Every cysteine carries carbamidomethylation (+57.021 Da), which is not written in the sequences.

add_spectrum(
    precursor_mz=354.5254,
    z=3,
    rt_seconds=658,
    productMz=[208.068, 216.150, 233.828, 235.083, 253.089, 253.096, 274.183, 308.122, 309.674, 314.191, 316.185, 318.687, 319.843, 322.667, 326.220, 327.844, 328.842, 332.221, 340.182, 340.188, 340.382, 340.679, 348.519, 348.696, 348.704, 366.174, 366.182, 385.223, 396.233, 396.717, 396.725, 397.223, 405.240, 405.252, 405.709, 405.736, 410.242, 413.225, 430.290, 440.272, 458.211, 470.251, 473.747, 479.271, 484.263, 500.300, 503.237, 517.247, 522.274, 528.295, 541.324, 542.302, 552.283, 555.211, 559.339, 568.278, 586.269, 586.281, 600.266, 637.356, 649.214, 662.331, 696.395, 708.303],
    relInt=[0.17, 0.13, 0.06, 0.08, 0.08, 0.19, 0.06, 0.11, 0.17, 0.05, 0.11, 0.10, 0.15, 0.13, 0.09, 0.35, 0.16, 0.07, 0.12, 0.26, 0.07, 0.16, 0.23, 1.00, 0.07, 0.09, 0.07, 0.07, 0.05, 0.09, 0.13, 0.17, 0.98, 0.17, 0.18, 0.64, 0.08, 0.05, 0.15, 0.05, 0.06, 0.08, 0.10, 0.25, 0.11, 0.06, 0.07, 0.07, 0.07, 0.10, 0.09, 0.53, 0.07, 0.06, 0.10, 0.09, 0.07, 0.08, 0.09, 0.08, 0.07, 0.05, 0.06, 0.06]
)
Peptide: DHLHEVRR
Assignment confidence: 95%
PTMs: none
Molecular formula: C44H72N18O13
Calculated monoisotopic mass: 1060.5526 Da
Precursor mass error: +1.6 ppm
Bond coverage: 5 of 7
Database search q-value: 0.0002
From protein: Glutamine synthetase (NEF87_001499, A0ABY6HRL2)
Taxon: Candidatus Lokiarchaeum
Neutral mass: 1060.554 Da
Order taken from the database: V6-R8
Assigned peaks:
348.696  y5++
405.240  y6++
542.302  y4-NH3
340.188  y5-NH3++
348.519  p-H2O+++
253.096  b2
430.290  y3
396.725  y6-NH3++
316.185  y7+++
559.339  y4
541.324  y4-H2O
366.174  b3
235.083  b2-H2O
385.223  int. EVR
503.237  b4
696.395  y5
396.233  y6-H2O++
314.191  y2-NH3

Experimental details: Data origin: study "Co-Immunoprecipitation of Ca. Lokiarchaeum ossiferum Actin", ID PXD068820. The analysed material came from Candidatus Lokiarchaeum ossiferum. The sample: material: formaldehyde-crosslinked cell lysate; treatment: IgG beads (control); extract: immunoprecipitation, on-bead digest. Digested with trypsin. Measured on timsTOF HT.